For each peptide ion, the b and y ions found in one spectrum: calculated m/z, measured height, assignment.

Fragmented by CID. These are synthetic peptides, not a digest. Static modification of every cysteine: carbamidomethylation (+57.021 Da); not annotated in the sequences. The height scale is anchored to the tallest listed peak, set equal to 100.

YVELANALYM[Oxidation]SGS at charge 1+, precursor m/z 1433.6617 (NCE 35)
505.266 (3) = b(4) | 560.202 (10) = y(5) | 576.303 (3) = b(5) | 673.286 (21) = y(6) | 690.346 (6) = b(6)
744.323 (54) = y(7) | 761.383 (32) = b(7) | 858.366 (42) = y(8) | 874.467 (54) = b(8) | 929.403 (17) = y(9)
1037.530 (77) = b(9) | 1042.487 (20) = y(10) | 1171.530 (24) = y(11) | 1184.566 (100) = b(10) | 1270.598 (1) = y(12)
1271.598 (72) = b(11) | 1328.619 (64) = b(12)

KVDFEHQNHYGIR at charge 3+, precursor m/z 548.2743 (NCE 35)
175.119 (2) = y(1) | 228.171 (2) = b(2) | 288.203 (4) = y(2) | 323.177 (2) = y(5)++ | 343.198 (7) = b(3)
345.224 (6) = y(3) | 378.687 (3) = b(6)++ | 380.198 (3) = y(6)++ | 442.717 (6) = b(7)++ | 444.228 (7) = y(7)++
490.266 (3) = b(4) | 499.738 (7) = b(8)++ | 508.288 (15) = y(4) | 512.757 (18) = y(8)++ | 568.268 (9) = b(9)++
577.279 (6) = y(9)++ | 619.309 (6) = b(5) | 645.347 (8) = y(5) | 649.799 (5) = b(10)++ | 650.813 (31) = y(10)++
678.310 (94) = b(11)++ | 708.326 (96) = y(11)++ | 734.852 (4) = b(12)++ | 756.367 (8) = b(6) | 757.860 (100) = y(12)++
759.390 (27) = y(6) | 884.426 (1) = b(7) | 887.448 (4) = y(7) | 998.469 (1) = b(8)

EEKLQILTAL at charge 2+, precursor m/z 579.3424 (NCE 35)
203.139 (10) = y(2) | 304.187 (12) = y(3) | 417.271 (20) = y(4) | 478.277 (8) = b(8)++ | 500.271 (6) = b(4)
513.795 (100) = b(9)++ | 514.821 (14) = y(9)++ | 530.355 (15) = y(5) | 628.330 (2) = b(5) | 658.413 (3) = y(6)
741.414 (11) = b(6) | 854.498 (13) = b(7) | 899.592 (2) = y(8) | 955.546 (6) = b(8) | 1026.583 (4) = b(9)

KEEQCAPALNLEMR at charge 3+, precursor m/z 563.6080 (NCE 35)
175.119 (8) = y(1) | 258.145 (6) = b(2) | 274.647 (2) = y(4)++ | 306.159 (16) = y(2) | 331.668 (8) = y(5)++
338.142 (16) = b(5)++ | 373.661 (31) = b(6)++ | 387.187 (6) = b(3) | 388.210 (18) = y(6)++ | 422.187 (22) = b(7)++
423.729 (2) = y(7)++ | 435.202 (61) = y(3) | 457.705 (26) = b(8)++ | 472.255 (82) = y(8)++ | 507.774 (41) = y(9)++
514.247 (100) = b(9)++ | 515.246 (16) = b(4) | 548.286 (55) = y(4) | 571.269 (26) = b(10)++ | 587.789 (8) = y(10)++
627.811 (61) = b(11)++ | 662.329 (75) = y(5) | 675.277 (20) = b(5) | 692.332 (29) = b(12)++ | 716.340 (61) = y(12)++
746.314 (75) = b(6) | 757.853 (16) = b(13)++ | 775.413 (26) = y(6) | 780.861 (18) = y(13)++ | 846.450 (8) = y(7)
914.404 (26) = b(8) | 943.503 (49) = y(8) | 1027.488 (6) = b(9)

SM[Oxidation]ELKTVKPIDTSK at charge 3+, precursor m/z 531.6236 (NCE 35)
234.145 (3) = y(2) | 235.075 (11) = b(2) | 330.682 (45) = y(6)++ | 335.193 (35) = y(3) | 364.117 (8) = b(3)
394.729 (13) = y(7)++ | 444.263 (2) = y(8)++ | 450.219 (8) = y(4) | 467.257 (5) = b(8)++ | 477.201 (11) = b(4)
494.787 (9) = y(9)++ | 515.784 (4) = b(9)++ | 558.835 (5) = y(10)++ | 563.304 (8) = y(5) | 572.326 (2) = b(10)++
605.296 (3) = b(5) | 615.377 (18) = y(11)++ | 629.839 (53) = b(11)++ | 660.356 (100) = y(6) | 680.363 (65) = b(12)++
706.344 (9) = b(6) | 723.879 (9) = b(13)++ | 753.416 (2) = y(13)++ | 788.451 (13) = y(7) | 805.412 (34) = b(7)
887.520 (1) = y(8) | 933.507 (10) = b(8) | 988.567 (1) = y(9)

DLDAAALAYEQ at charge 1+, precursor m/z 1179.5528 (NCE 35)
486.219 (2) = b(5) | 510.219 (4) = y(4) | 557.257 (7) = b(6) | 623.304 (7) = y(5) | 670.341 (24) = b(7)
694.341 (8) = y(6) | 741.378 (68) = b(8) | 765.378 (3) = y(7) | 836.415 (2) = y(8) | 904.441 (87) = b(9)
951.442 (2) = y(9) | 1033.484 (100) = b(10)